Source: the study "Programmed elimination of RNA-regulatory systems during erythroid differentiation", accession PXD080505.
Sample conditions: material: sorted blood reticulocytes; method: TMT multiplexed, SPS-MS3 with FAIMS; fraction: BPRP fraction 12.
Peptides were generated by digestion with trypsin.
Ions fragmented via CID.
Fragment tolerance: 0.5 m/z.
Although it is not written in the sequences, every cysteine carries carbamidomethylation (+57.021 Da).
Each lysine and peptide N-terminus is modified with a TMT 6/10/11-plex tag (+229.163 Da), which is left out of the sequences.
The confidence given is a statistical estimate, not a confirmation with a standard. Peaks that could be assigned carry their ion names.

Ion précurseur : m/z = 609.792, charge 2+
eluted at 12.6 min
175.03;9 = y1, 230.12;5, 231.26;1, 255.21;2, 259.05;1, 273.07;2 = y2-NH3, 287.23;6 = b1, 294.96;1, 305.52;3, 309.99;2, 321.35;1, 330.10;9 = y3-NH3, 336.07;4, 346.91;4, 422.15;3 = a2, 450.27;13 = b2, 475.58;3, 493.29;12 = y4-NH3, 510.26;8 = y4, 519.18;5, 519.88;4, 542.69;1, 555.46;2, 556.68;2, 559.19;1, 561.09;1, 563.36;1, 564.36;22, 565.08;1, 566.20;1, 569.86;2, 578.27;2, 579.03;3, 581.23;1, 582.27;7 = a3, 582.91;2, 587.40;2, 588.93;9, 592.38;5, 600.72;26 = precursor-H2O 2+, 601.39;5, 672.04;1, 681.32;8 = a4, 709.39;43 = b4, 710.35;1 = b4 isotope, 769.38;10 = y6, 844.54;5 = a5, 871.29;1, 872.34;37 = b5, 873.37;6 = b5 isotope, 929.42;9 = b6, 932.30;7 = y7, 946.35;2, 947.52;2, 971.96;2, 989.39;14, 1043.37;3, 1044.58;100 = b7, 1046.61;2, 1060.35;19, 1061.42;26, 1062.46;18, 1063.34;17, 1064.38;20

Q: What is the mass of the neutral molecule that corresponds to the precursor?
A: Take the m/z, subtract 1.00728, multiply what remains by 2, and you get 1217.569 Da.

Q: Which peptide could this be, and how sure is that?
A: GYCVYGDR
Probability: 99%
Competing matches: -

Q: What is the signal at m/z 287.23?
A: The peak at m/z 287.23 comes from b1, that is, the first residue (G), charge 1+.

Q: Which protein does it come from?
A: E3 ubiquitin-protein ligase makorin-1 (Mkrn1, Q9QXP6, Mus musculus), residues 96 to 103.

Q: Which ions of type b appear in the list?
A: b1, b2, b4, b5, b6 and b7.